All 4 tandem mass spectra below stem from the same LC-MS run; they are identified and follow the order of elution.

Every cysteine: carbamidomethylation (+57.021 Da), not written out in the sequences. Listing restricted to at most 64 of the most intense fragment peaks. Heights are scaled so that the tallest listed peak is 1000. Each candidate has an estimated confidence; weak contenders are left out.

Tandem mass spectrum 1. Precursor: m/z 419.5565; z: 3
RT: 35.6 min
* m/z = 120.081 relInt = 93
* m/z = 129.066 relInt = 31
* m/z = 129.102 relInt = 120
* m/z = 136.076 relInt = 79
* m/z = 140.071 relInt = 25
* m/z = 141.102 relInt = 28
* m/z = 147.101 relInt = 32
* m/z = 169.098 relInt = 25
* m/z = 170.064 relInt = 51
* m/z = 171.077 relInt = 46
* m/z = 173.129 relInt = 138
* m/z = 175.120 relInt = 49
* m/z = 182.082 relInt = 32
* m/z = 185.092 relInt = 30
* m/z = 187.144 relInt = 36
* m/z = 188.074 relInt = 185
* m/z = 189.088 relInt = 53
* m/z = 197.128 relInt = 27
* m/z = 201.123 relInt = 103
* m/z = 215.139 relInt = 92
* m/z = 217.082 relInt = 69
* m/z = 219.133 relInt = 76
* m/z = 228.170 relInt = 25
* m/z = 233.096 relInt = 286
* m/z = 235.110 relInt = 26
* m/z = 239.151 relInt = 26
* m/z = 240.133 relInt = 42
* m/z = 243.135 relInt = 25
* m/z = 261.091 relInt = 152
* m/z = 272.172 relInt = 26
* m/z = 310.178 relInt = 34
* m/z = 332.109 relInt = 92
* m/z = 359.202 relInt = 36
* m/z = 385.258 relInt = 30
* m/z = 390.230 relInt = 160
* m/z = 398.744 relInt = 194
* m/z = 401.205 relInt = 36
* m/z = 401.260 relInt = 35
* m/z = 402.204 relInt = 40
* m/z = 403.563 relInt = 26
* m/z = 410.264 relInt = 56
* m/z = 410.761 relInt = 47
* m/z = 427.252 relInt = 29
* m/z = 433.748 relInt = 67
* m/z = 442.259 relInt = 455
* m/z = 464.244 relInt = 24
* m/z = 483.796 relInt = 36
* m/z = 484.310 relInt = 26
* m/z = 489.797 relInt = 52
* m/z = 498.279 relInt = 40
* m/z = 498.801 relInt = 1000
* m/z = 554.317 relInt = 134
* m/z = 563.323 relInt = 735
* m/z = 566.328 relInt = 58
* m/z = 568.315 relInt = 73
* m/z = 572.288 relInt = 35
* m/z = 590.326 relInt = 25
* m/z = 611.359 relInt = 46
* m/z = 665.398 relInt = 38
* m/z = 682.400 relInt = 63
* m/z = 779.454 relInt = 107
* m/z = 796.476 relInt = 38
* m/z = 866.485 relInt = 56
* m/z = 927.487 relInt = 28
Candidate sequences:
1. ITDDFVKQKY, 90%
PTMs: none | Molecular formula: C58H89N13O18 | Calculated mass: 1255.6449 Da | Precursor mass error: +2.2 ppm | Share of listed intensity explained: 10% | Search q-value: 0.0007 | From protein: Melanoma-associated antigen D4 (MAGED4, Q96JG8) | Species: Homo sapiens | Precursor neutral mass: 1255.648 Da
Fragment matches:
* m/z = 120.081 relInt = 93 label = F immonium
* m/z = 129.066 relInt = 31 label = ?
* m/z = 129.102 relInt = 120 label = ?
* m/z = 136.076 relInt = 79 label = Y immonium
* m/z = 140.071 relInt = 25 label = ?
* m/z = 141.102 relInt = 28 label = ?
* m/z = 147.101 relInt = 32 label = ?
* m/z = 169.098 relInt = 25 label = ?
* m/z = 170.064 relInt = 51 label = ?
* m/z = 171.077 relInt = 46 label = ?
* m/z = 173.129 relInt = 138 label = ?
* m/z = 175.120 relInt = 49 label = ?
* m/z = 182.082 relInt = 32 label = y1
* m/z = 185.092 relInt = 30 label = ?
* m/z = 187.144 relInt = 36 label = a2
* m/z = 188.074 relInt = 185 label = ?
* m/z = 189.088 relInt = 53 label = ?
* m/z = 197.128 relInt = 27 label = b2-H2O
* m/z = 201.123 relInt = 103 label = ?
* m/z = 215.139 relInt = 92 label = b2
* m/z = 217.082 relInt = 69 label = ?
* m/z = 219.133 relInt = 76 label = ?
* m/z = 228.170 relInt = 25 label = ?
* m/z = 233.096 relInt = 286 label = ?
* m/z = 235.110 relInt = 26 label = ?
* m/z = 239.151 relInt = 26 label = ?
* m/z = 240.133 relInt = 42 label = ?
* m/z = 243.135 relInt = 25 label = ?
* m/z = 261.091 relInt = 152 label = ?
* m/z = 272.172 relInt = 26 label = ?
* m/z = 310.178 relInt = 34 label = y2
* m/z = 332.109 relInt = 92 label = ?
* m/z = 359.202 relInt = 36 label = ?
* m/z = 385.258 relInt = 30 label = ?
* m/z = 390.230 relInt = 160 label = ?
* m/z = 398.744 relInt = 194 label = ?
* m/z = 401.205 relInt = 36 label = b7-H2O(2+)
* m/z = 401.260 relInt = 35 label = ?
* m/z = 402.204 relInt = 40 label = ?
* m/z = 403.563 relInt = 26 label = ?
* m/z = 410.264 relInt = 56 label = ?
* m/z = 410.761 relInt = 47 label = ?
* m/z = 427.252 relInt = 29 label = ?
* m/z = 433.748 relInt = 67 label = ?
* m/z = 442.259 relInt = 455 label = ?
* m/z = 464.244 relInt = 24 label = y7(2+)
* m/z = 483.796 relInt = 36 label = ?
* m/z = 484.310 relInt = 26 label = ?
* m/z = 489.797 relInt = 52 label = ?
* m/z = 498.279 relInt = 40 label = ?
* m/z = 498.801 relInt = 1000 label = ?
* m/z = 554.317 relInt = 134 label = ?
* m/z = 563.323 relInt = 735 label = ?
* m/z = 566.328 relInt = 58 label = y4
* m/z = 568.315 relInt = 73 label = ?
* m/z = 572.288 relInt = 35 label = y9(2+)
* m/z = 590.326 relInt = 25 label = ?
* m/z = 611.359 relInt = 46 label = ?
* m/z = 665.398 relInt = 38 label = y5
* m/z = 682.400 relInt = 63 label = ?
* m/z = 779.454 relInt = 107 label = ?
* m/z = 796.476 relInt = 38 label = ?
* m/z = 866.485 relInt = 56 label = ?
* m/z = 927.487 relInt = 28 label = y7

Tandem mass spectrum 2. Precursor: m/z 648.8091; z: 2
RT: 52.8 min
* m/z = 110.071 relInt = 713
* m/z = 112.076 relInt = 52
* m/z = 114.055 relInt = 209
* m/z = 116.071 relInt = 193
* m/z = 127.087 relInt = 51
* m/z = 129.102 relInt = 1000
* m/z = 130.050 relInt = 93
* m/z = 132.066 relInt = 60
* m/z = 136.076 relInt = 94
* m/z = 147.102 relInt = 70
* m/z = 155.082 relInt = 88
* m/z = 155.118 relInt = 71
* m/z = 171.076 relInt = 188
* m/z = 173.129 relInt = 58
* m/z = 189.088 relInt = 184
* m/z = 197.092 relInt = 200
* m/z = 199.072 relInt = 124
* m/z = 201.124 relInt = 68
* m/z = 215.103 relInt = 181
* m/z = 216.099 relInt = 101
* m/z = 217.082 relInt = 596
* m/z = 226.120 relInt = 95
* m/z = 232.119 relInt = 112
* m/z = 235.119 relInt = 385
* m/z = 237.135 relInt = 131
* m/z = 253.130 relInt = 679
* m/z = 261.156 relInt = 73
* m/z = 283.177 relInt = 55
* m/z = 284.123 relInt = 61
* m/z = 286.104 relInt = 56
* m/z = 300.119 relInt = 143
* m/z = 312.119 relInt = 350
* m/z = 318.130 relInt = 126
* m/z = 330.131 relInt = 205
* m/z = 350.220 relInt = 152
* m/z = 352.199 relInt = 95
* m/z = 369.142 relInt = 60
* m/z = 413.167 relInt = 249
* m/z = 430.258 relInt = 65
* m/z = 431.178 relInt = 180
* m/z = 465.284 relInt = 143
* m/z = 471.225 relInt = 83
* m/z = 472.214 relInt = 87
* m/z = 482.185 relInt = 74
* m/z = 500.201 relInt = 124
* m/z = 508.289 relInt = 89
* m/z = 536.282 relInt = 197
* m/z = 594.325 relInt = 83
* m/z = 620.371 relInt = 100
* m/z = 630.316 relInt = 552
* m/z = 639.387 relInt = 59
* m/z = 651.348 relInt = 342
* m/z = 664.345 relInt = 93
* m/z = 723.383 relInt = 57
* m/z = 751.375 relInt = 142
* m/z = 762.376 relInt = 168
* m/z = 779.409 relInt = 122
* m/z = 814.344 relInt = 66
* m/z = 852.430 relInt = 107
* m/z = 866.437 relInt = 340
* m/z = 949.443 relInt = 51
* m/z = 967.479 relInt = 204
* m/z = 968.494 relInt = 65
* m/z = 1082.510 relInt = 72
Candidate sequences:
1. (+42.01)-ATDTSQGELVHP, 99%
PTMs: acetylation on the N-terminus | Molecular formula: C54H85N15O22 | Calculated mass: 1295.5994 Da | Precursor mass error: +3.3 ppm | Share of listed intensity explained: 63% | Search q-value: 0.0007 | From protein: Heterochromatin protein 1-binding protein 3 (HP1BP3, Q5SSJ5) | Species: Homo sapiens | Precursor neutral mass: 1295.604 Da
Fragment matches:
* m/z = 110.071 relInt = 713 label = H immonium
* m/z = 112.076 relInt = 52 label = ?
* m/z = 114.055 relInt = 209 label = b1
* m/z = 116.071 relInt = 193 label = y1
* m/z = 127.087 relInt = 51 label = ?
* m/z = 129.102 relInt = 1000 label = ?
* m/z = 130.050 relInt = 93 label = ?
* m/z = 132.066 relInt = 60 label = ?
* m/z = 136.076 relInt = 94 label = ?
* m/z = 147.102 relInt = 70 label = ?
* m/z = 155.082 relInt = 88 label = ?
* m/z = 155.118 relInt = 71 label = ?
* m/z = 171.076 relInt = 188 label = int. TS-H2O
* m/z = 173.129 relInt = 58 label = ?
* m/z = 189.088 relInt = 184 label = int. TS
* m/z = 197.092 relInt = 200 label = b2-H2O
* m/z = 199.072 relInt = 124 label = int. TD-H2O
* m/z = 201.124 relInt = 68 label = ?
* m/z = 215.103 relInt = 181 label = b2
* m/z = 216.099 relInt = 101 label = int. SQ
* m/z = 217.082 relInt = 596 label = int. TD
* m/z = 226.120 relInt = 95 label = ?
* m/z = 232.119 relInt = 112 label = ?
* m/z = 235.119 relInt = 385 label = y2-H2O
* m/z = 237.135 relInt = 131 label = int. VH
* m/z = 253.130 relInt = 679 label = y2
* m/z = 261.156 relInt = 73 label = ?
* m/z = 283.177 relInt = 55 label = ?
* m/z = 284.123 relInt = 61 label = ?
* m/z = 286.104 relInt = 56 label = ?
* m/z = 300.119 relInt = 143 label = int. TDT-H2O
* m/z = 312.119 relInt = 350 label = b3-H2O
* m/z = 318.130 relInt = 126 label = int. TDT
* m/z = 330.131 relInt = 205 label = b3
* m/z = 350.220 relInt = 152 label = int. LVH
* m/z = 352.199 relInt = 95 label = y3
* m/z = 369.142 relInt = 60 label = ?
* m/z = 413.167 relInt = 249 label = b4-H2O
* m/z = 430.258 relInt = 65 label = ?
* m/z = 431.178 relInt = 180 label = b4
* m/z = 465.284 relInt = 143 label = y4
* m/z = 471.225 relInt = 83 label = ?
* m/z = 472.214 relInt = 87 label = ?
* m/z = 482.185 relInt = 74 label = ?
* m/z = 500.201 relInt = 124 label = b5-H2O
* m/z = 508.289 relInt = 89 label = ?
* m/z = 536.282 relInt = 197 label = ?
* m/z = 594.325 relInt = 83 label = y5
* m/z = 620.371 relInt = 100 label = ?
* m/z = 630.316 relInt = 552 label = ?
* m/z = 639.387 relInt = 59 label = ?
* m/z = 651.348 relInt = 342 label = y6
* m/z = 664.345 relInt = 93 label = ?
* m/z = 723.383 relInt = 57 label = ?
* m/z = 751.375 relInt = 142 label = ?
* m/z = 762.376 relInt = 168 label = y7-NH3
* m/z = 779.409 relInt = 122 label = y7
* m/z = 814.344 relInt = 66 label = ?
* m/z = 852.430 relInt = 107 label = ?
* m/z = 866.437 relInt = 340 label = y8
* m/z = 949.443 relInt = 51 label = ?
* m/z = 967.479 relInt = 204 label = y9
* m/z = 968.494 relInt = 65 label = ?
* m/z = 1082.510 relInt = 72 label = y10

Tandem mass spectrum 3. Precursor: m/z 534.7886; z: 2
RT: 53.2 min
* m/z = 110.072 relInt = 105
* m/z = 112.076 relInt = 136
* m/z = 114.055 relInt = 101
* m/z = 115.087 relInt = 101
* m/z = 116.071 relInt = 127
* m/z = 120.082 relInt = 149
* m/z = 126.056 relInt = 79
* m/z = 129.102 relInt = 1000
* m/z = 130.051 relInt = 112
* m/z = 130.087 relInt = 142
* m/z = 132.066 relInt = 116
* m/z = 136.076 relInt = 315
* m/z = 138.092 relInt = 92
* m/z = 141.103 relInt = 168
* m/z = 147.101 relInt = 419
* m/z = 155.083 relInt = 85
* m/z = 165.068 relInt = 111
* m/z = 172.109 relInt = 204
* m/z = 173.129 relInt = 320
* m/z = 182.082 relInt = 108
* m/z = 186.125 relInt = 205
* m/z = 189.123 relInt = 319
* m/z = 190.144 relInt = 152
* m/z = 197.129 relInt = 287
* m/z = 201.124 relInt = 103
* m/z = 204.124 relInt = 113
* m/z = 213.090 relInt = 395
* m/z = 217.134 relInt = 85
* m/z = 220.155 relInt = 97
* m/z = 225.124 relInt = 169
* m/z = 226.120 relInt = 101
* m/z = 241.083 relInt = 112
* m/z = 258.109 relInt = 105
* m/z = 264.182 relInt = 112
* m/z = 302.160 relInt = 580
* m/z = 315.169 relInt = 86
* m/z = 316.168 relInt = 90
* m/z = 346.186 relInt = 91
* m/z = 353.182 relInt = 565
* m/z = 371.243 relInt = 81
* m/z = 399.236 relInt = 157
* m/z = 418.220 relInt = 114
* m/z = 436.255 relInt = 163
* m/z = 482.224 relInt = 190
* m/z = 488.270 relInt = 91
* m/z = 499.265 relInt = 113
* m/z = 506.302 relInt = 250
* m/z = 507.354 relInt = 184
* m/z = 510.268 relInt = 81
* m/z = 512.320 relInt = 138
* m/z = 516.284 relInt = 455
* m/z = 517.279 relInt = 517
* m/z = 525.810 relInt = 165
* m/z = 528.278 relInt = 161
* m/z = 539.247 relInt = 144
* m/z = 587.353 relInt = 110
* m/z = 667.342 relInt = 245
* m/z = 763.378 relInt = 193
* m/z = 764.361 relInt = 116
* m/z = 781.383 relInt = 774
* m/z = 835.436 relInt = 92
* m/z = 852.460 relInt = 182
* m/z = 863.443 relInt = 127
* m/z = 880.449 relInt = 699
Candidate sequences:
1. (-17.03)-QLQEGKNVIG, 95%
PTMs: cyclisation to pyroglutamate on the N-terminus | Molecular formula: C46H77N13O16 | Calculated mass: 1067.5611 Da | Precursor mass error: +1.4 ppm | Share of listed intensity explained: 32% | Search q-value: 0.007 | From protein: Transgelin-2 (TAGLN2, P37802) | Species: Homo sapiens | Precursor neutral mass: 1067.563 Da
Fragment matches:
* m/z = 110.072 relInt = 105 label = ?
* m/z = 112.076 relInt = 136 label = ?
* m/z = 114.055 relInt = 101 label = ?
* m/z = 115.087 relInt = 101 label = ?
* m/z = 116.071 relInt = 127 label = ?
* m/z = 120.082 relInt = 149 label = ?
* m/z = 126.056 relInt = 79 label = ?
* m/z = 129.102 relInt = 1000 label = ?
* m/z = 130.051 relInt = 112 label = ?
* m/z = 130.087 relInt = 142 label = ?
* m/z = 132.066 relInt = 116 label = ?
* m/z = 136.076 relInt = 315 label = ?
* m/z = 138.092 relInt = 92 label = ?
* m/z = 141.103 relInt = 168 label = ?
* m/z = 147.101 relInt = 419 label = ?
* m/z = 155.083 relInt = 85 label = ?
* m/z = 165.068 relInt = 111 label = ?
* m/z = 172.109 relInt = 204 label = ?
* m/z = 173.129 relInt = 320 label = ?
* m/z = 182.082 relInt = 108 label = ?
* m/z = 186.125 relInt = 205 label = ?
* m/z = 189.123 relInt = 319 label = y2
* m/z = 190.144 relInt = 152 label = ?
* m/z = 197.129 relInt = 287 label = a2
* m/z = 201.124 relInt = 103 label = ?
* m/z = 204.124 relInt = 113 label = ?
* m/z = 213.090 relInt = 395 label = ?
* m/z = 217.134 relInt = 85 label = ?
* m/z = 220.155 relInt = 97 label = ?
* m/z = 225.124 relInt = 169 label = b2
* m/z = 226.120 relInt = 101 label = ?
* m/z = 241.083 relInt = 112 label = ?
* m/z = 258.109 relInt = 105 label = ?
* m/z = 264.182 relInt = 112 label = ?
* m/z = 302.160 relInt = 580 label = ?
* m/z = 315.169 relInt = 86 label = ?
* m/z = 316.168 relInt = 90 label = ?
* m/z = 346.186 relInt = 91 label = ?
* m/z = 353.182 relInt = 565 label = b3
* m/z = 371.243 relInt = 81 label = ?
* m/z = 399.236 relInt = 157 label = int. GKNV
* m/z = 418.220 relInt = 114 label = ?
* m/z = 436.255 relInt = 163 label = ?
* m/z = 482.224 relInt = 190 label = b4
* m/z = 488.270 relInt = 91 label = b9-H2O(2+)
* m/z = 499.265 relInt = 113 label = ?
* m/z = 506.302 relInt = 250 label = ?
* m/z = 507.354 relInt = 184 label = ?
* m/z = 510.268 relInt = 81 label = ?
* m/z = 512.320 relInt = 138 label = ?
* m/z = 516.284 relInt = 455 label = ?
* m/z = 517.279 relInt = 517 label = ?
* m/z = 525.810 relInt = 165 label = ?
* m/z = 528.278 relInt = 161 label = ?
* m/z = 539.247 relInt = 144 label = b5
* m/z = 587.353 relInt = 110 label = y6
* m/z = 667.342 relInt = 245 label = b6
* m/z = 763.378 relInt = 193 label = b7-H2O
* m/z = 764.361 relInt = 116 label = b7-NH3
* m/z = 781.383 relInt = 774 label = b7
* m/z = 835.436 relInt = 92 label = ?
* m/z = 852.460 relInt = 182 label = a8
* m/z = 863.443 relInt = 127 label = ?
* m/z = 880.449 relInt = 699 label = b8

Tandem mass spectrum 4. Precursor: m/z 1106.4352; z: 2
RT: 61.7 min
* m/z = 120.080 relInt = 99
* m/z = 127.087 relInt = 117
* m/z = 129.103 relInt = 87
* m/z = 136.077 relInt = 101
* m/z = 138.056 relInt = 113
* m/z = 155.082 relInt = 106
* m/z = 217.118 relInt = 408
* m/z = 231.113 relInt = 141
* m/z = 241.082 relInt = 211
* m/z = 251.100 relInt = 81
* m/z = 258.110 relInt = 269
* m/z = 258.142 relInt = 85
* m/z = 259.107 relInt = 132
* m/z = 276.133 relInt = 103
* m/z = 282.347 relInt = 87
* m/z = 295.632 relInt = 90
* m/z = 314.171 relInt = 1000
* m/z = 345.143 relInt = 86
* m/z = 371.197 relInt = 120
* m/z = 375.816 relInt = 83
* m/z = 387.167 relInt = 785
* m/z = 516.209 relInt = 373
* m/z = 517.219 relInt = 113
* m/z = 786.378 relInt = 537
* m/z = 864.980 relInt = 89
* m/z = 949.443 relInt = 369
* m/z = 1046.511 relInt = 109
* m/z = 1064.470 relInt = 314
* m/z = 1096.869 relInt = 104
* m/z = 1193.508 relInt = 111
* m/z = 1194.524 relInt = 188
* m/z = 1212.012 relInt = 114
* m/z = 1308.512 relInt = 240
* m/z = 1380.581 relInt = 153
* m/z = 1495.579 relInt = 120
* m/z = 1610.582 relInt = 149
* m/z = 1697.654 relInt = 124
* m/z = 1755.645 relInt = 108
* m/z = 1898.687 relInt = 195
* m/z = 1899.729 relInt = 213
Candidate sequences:
1. (-17.03)-QFQESDDADEDYGRDSGPPT, 99%
PTMs: cyclisation to pyroglutamate on the N-terminus | Molecular formula: C91H126N24O41 | Calculated mass: 2210.8512 Da | Precursor mass error: +2.1 ppm | Share of listed intensity explained: 70% | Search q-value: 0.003 | From protein: Nuclear ubiquitous casein and cyclin-dependent kinase substrate 1 (NUCKS1, Q9H1E3) | Species: Homo sapiens | Precursor neutral mass: 2210.856 Da
Fragment matches:
* m/z = 120.080 relInt = 99 label = F immonium
* m/z = 127.087 relInt = 117 label = int. GP-CO
* m/z = 129.103 relInt = 87 label = ?
* m/z = 136.077 relInt = 101 label = Y immonium
* m/z = 138.056 relInt = 113 label = ?
* m/z = 155.082 relInt = 106 label = int. GP
* m/z = 217.118 relInt = 408 label = y2
* m/z = 231.113 relInt = 141 label = a2
* m/z = 241.082 relInt = 211 label = ?
* m/z = 251.100 relInt = 81 label = ?
* m/z = 258.110 relInt = 269 label = int. QE
* m/z = 258.142 relInt = 85 label = ?
* m/z = 259.107 relInt = 132 label = b2
* m/z = 276.133 relInt = 103 label = int. FQ
* m/z = 282.347 relInt = 87 label = ?
* m/z = 295.632 relInt = 90 label = ?
* m/z = 314.171 relInt = 1000 label = y3
* m/z = 345.143 relInt = 86 label = int. QES
* m/z = 371.197 relInt = 120 label = y4
* m/z = 375.816 relInt = 83 label = ?
* m/z = 387.167 relInt = 785 label = b3
* m/z = 516.209 relInt = 373 label = b4
* m/z = 517.219 relInt = 113 label = ?
* m/z = 786.378 relInt = 537 label = y8
* m/z = 864.980 relInt = 89 label = ?
* m/z = 949.443 relInt = 369 label = y9
* m/z = 1046.511 relInt = 109 label = ?
* m/z = 1064.470 relInt = 314 label = y10
* m/z = 1096.869 relInt = 104 label = ?
* m/z = 1193.508 relInt = 111 label = y11
* m/z = 1194.524 relInt = 188 label = ?
* m/z = 1212.012 relInt = 114 label = ?
* m/z = 1308.512 relInt = 240 label = y12
* m/z = 1380.581 relInt = 153 label = ?
* m/z = 1495.579 relInt = 120 label = ?
* m/z = 1610.582 relInt = 149 label = ?
* m/z = 1697.654 relInt = 124 label = ?
* m/z = 1755.645 relInt = 108 label = ?
* m/z = 1898.687 relInt = 195 label = b17
* m/z = 1899.729 relInt = 213 label = ?

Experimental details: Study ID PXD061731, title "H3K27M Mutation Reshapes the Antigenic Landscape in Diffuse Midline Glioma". The sample under study is from Homo sapiens. Experimental condition: strain: BT245; material: cells; genotype: H3K27M knockout (mutant H3F3A allele disrupted); health: diffuse midline glioma, H3K27-altered; treatment: untreated; medium: tumour stem medium; extract: HLA class I immunoprecipitation (W6/32). The workflow contained no protease digestion step. MS2 spectra: HCD, acquired on Orbitrap Exploris 480.